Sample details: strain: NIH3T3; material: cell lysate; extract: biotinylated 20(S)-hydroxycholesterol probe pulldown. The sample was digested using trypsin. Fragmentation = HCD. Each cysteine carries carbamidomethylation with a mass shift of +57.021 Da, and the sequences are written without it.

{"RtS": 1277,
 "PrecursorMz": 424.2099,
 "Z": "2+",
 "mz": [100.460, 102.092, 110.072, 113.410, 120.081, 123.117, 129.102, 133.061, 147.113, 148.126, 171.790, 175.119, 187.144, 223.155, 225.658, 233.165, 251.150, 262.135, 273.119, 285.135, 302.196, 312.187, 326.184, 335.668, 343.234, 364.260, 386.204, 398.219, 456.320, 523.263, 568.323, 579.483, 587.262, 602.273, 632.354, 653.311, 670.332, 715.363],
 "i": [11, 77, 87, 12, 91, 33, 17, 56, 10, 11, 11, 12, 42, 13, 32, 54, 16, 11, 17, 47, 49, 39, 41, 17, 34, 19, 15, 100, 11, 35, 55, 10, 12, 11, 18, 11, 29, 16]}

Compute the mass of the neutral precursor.
Evaluating 2 × (m/z − 1.00728) gives 846.405 Da.

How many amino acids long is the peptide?
The peptide is 7 residues long.

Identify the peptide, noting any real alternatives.
LFHLGM(ox)N
Certainty: 95%

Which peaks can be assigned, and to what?
398.22 [b3] | 120.08 [immonium F] | 110.07 [immonium H] | 133.06 [y1] | 568.32 [b5] | 233.17 [a2] | 523.26 [y5-CH4SO] | 670.33 [y6-CH4SO] | 273.12 [y3-CH4SO] | 715.36 [b6] | 386.20 [y4-CH4SO] | 587.26 [y5]

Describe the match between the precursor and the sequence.
The theoretical value, m/z 424.2102, yields a relative error of -0.7 ppm.

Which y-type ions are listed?
y1 and y5.

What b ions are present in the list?
b3, b5 and b6.